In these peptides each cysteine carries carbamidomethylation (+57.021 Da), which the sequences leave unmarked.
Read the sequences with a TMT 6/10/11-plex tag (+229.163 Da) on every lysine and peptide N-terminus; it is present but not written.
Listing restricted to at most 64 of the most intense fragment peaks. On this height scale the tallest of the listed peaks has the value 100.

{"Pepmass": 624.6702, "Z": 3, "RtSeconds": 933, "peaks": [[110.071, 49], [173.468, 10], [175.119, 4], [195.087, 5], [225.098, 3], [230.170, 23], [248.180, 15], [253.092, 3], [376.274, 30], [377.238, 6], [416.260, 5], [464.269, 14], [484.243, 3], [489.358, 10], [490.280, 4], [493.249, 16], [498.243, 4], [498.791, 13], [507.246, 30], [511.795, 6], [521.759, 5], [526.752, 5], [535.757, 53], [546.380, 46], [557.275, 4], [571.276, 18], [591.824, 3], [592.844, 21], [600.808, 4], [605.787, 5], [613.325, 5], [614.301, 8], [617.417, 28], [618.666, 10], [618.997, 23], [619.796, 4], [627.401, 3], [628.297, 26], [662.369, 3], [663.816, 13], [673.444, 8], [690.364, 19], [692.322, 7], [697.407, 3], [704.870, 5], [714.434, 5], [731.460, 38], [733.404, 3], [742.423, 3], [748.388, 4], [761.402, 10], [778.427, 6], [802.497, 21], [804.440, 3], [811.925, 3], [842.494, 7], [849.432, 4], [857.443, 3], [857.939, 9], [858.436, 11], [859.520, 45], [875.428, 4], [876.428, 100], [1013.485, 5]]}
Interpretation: FSPEADHGANAGLK
Confidence: 99%
Modified residues: only the fixed ones
Molecular formula: C77[13C]8H132N20[15N]2O25
Calculated mass: 1870.9943 Da
Backbone bonds with an ion: 12 of 13
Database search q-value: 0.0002
Species: Chaetomium thermophilum
Measured neutral mass: 1870.989 Da
Residues whose order the peaks leave open: P3-E4
Ion assignments: y1 (376.274) | y2 (489.358) | y3 (546.380) | y4 (617.417) | y5 (731.460) | y6 (802.497) | y7 (859.520) | y8++ (498.791) | y10++ (591.824) | y12++ (704.870) | y13++ (748.388) | b1 (377.238) | b2 (464.269) | b4 (690.364) | b5 (761.402) | b6 (876.428) | b7 (1013.485) | b7++ (507.246) | b8++ (535.757) | b9++ (571.276) | b10++ (628.297) | b11++ (663.816) | b12++ (692.322) | y5-NH3 (714.434) | y7-NH3 (842.494) | y8-NH3++ (490.280) | b7-H2O++ (498.243) | b8-H2O++ (526.752) | a4 (662.369) | a5 (733.404) | parent-H2O+++ (618.666) | parent-NH3+++ (618.997) | HG internal (195.087) | DH-CO internal (225.098) | DH internal (253.092) | immonium H (110.071) | cleaved tag (230.170)

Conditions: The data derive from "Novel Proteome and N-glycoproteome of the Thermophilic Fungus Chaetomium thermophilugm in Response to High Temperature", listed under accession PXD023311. Sample origin: Thermochaetoides thermophila. Sample details: strain: CGMCC 3.17990; material: mycelium; medium: CCM medium; time: 3 days growth; temperature: 30, 50 and 55 °C mixed in one TMT set; fraction: 10. Digestion of the proteins employed trypsin. The spectra come from Q Exactive Plus, and fragmentation was by HCD.